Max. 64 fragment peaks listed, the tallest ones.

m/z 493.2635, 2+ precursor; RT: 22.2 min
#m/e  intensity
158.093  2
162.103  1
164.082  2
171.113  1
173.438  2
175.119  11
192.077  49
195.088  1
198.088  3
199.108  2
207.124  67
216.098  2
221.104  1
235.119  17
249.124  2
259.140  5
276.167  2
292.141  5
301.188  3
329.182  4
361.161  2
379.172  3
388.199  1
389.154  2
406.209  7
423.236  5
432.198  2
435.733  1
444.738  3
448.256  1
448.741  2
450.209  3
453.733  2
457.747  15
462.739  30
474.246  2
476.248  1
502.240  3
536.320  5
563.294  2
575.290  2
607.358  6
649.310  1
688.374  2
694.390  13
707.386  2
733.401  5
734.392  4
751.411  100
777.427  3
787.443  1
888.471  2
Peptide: [Delta:H(2)C(2)]-AHGSAIFTR
Certainty: fairly confident, 85%
Alternative assignments: another sequence or form [doubtful, 15%]
Theoretical neutral mass: 984.5141 Da
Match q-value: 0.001
Source protein: Polyribonucleotide nucleotidyltransferase (pnp, Q18BI4)
Organism: Clostridioides difficile
Neutral mass: 984.512 Da
Order not fixed by the main ion series: none
Assigned peaks: 175.119 = y1 +R, 276.167 = y2 +T, 423.236 = y3 +F, 536.320 = y4 +I, 607.358 = y5 +A, 694.390 = y6 +S, 751.411 = y7 +G, 888.471 = y8 +H, 444.738 = y8++, 235.119 = b2 +[Delta:H(2)C(2)]-AH, 292.141 = b3 +G, 379.172 = b4 +S, 450.209 = b5 +A, 563.294 = b6 +I, 406.209 = b8++ +FT, 158.093 = y1-NH3, 259.140 = y2-NH3, 733.401 = y7-H2O, 435.733 = y8-H2O++, 361.161 = b4-H2O, 432.198 = b5-H2O, 207.124 = a2, 195.088 = internal-HG, 198.088 = internal-GSA-H2O, 216.098 = internal-GSA, 249.124 = internal-FT, 329.182 = internal-GSAI

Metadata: Sampled organism(s): Clostridioides difficile 630. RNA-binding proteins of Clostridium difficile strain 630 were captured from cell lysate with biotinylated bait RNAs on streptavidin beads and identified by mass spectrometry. Sample conditions: strain: 630; material: cell lysate; extract: RNA-bait pull-down eluate (streptavidin beads). The peptides come from proteins digested with trypsin. Instrument used: Orbitrap Fusion. Fragmentation used: HCD.